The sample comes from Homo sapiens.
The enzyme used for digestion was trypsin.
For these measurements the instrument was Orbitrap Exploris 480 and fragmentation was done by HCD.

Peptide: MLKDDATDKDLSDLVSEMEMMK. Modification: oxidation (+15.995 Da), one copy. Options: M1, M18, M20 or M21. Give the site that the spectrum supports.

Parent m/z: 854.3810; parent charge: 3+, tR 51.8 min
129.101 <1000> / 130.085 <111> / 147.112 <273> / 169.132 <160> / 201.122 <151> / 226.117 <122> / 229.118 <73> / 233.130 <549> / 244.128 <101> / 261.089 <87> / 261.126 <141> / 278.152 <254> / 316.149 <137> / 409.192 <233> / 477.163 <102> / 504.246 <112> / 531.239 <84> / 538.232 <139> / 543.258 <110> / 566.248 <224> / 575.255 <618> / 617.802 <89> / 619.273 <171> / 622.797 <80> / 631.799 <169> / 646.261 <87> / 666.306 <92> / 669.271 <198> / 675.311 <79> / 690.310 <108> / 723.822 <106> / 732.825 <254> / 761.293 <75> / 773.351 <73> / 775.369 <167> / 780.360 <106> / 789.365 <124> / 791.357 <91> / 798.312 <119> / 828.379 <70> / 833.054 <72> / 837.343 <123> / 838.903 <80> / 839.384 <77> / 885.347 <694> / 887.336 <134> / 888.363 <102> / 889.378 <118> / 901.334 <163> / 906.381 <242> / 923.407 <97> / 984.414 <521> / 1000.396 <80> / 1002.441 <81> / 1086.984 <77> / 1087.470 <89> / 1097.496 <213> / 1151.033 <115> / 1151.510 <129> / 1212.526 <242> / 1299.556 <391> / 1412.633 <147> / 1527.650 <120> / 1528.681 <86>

b(10)++ at 575.255, y(7) at 885.347 and y(8) at 984.414 can be matched with the modification on M1, but not with it on M18. M1 fits b(10)++ at 575.255, y(7) at 885.347 and y(8) at 984.414; the alternative, M20, fails to. The site that agrees with b(10)++ at 575.255, y(7) at 885.347 and y(8) at 984.414 is M1 and not M21. Modification site M1, peptide M(ox)LKDDATDKDLSDLVSEMEMMK.

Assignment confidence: firm, 99%
What each peak is:
m/z 147.112: y(1)
m/z 278.152: y(2)
m/z 409.192: y(3)
m/z 538.232: y(4)
m/z 669.271: y(5)
m/z 798.312: y(6)
m/z 885.347: y(7)
m/z 984.414: y(8)
m/z 1097.496: y(9)
m/z 1212.526: y(10)
m/z 1299.556: y(11)
m/z 1412.633: y(12)
m/z 1527.650: y(13)
m/z 828.379: y(14)++
m/z 261.126: b(2)
m/z 504.246: b(4)
m/z 619.273: b(5)
m/z 690.310: b(6)
m/z 791.357: b(7)
m/z 906.381: b(8)
m/z 575.255: b(10)++
m/z 631.799: b(11)++
m/z 675.311: b(12)++
m/z 732.825: b(13)++
m/z 789.365: b(14)++
m/z 838.903: b(15)++
m/z 129.101: y(1)-H2O
m/z 130.085: y(1)-NH3
m/z 773.351: b(7)-H2O
m/z 888.363: b(8)-H2O
m/z 566.248: b(10)-H2O++
m/z 622.797: b(11)-H2O++
m/z 666.306: b(12)-H2O++
m/z 723.822: b(13)-H2O++
m/z 780.360: b(14)-H2O++
m/z 233.130: a(2)
m/z 833.054: parent-CH4SO+++
m/z 201.122: int LS
m/z 229.118: int DL
m/z 244.128: int KD
m/z 261.089: int EM
m/z 316.149: int DLS
m/z 477.163: int SEME